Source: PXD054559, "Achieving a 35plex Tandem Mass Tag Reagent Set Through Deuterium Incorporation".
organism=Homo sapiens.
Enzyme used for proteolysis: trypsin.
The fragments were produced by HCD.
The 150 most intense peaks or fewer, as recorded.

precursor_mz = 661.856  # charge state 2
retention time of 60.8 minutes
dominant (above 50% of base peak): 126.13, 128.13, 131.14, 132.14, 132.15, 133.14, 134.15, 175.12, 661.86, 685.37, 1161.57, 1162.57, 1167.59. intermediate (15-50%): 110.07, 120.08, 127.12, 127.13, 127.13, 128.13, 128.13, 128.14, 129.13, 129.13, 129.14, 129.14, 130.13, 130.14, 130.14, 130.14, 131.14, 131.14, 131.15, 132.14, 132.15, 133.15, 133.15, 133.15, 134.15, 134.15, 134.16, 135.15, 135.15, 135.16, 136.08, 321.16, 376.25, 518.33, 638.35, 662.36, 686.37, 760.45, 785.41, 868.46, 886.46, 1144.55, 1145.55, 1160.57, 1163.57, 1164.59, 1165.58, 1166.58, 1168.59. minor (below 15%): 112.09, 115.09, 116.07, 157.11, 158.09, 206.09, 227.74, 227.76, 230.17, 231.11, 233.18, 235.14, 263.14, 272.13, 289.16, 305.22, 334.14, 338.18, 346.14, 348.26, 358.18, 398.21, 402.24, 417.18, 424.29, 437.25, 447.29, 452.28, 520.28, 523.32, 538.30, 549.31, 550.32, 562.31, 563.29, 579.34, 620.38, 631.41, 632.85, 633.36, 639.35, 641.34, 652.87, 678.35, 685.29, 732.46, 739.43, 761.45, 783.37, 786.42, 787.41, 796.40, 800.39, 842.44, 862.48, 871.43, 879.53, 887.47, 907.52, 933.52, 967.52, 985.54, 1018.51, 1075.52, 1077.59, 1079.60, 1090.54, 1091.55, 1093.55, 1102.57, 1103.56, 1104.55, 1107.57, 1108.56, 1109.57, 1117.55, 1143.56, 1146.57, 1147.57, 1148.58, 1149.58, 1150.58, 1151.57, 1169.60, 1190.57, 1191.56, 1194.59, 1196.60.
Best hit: [+304.2071]-FADFTVYR (confident)
Chemical formula: C57[13C]7H92N12[15N]2O16
Calculated monoisotopic mass: 1321.6991 Da
Backbone bonds with an ion: 7 of 7
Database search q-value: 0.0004
Taxon: Homo sapiens
Observed mass: 1321.697 Da
Residues whose order the peaks leave open: none
Matched peaks:
ion	m/z
y5	685.37
y1	175.12
tag reporter	134.15
tag reporter	132.15
tag reporter	132.14
precursor 2+	661.86
tag reporter	133.14
tag reporter	131.14
tag reporter	126.13
tag reporter	128.13
tag reporter	133.15
tag reporter	134.15
tag reporter	135.16
tag reporter	130.14
tag reporter	127.13
tag reporter	130.14
tag reporter	130.13
tag reporter	128.13
tag reporter	132.15
tag reporter	129.14
tag reporter	127.12
imm F	120.08
b3	638.35
tag reporter	129.13
tag reporter	133.15
tag reporter	127.13
tag reporter	131.14
tag reporter	134.15
tag reporter	129.14
tag reporter	135.15
tag reporter	128.14
tag reporter	132.14
tag reporter	131.15
tag reporter	130.14
tag reporter	131.14
tag reporter	133.15
tag reporter	128.13
tag reporter	134.16
precursor 2+ iso1	662.36
tag reporter	129.13
tag reporter	135.15
y2-NH3	321.16
imm Y	136.08
b5	886.46
y5 iso1	686.37
b4	785.41
b5-H2O	868.46
y2	338.18
y1-NH3	158.09
b1	452.28
y7	871.43
intact tag	305.22
y6	800.39
imm R-NH3	112.09
y4	538.30
b3 iso1	639.35
b2	523.32
b5 iso1	887.47
y3	437.25
y1-H2O	157.11
b6	985.54
a1	424.29
b6-H2O	967.52
y4-H2O	520.28
b4 iso1	786.42
internal ADF	334.14
y6-NH3	783.37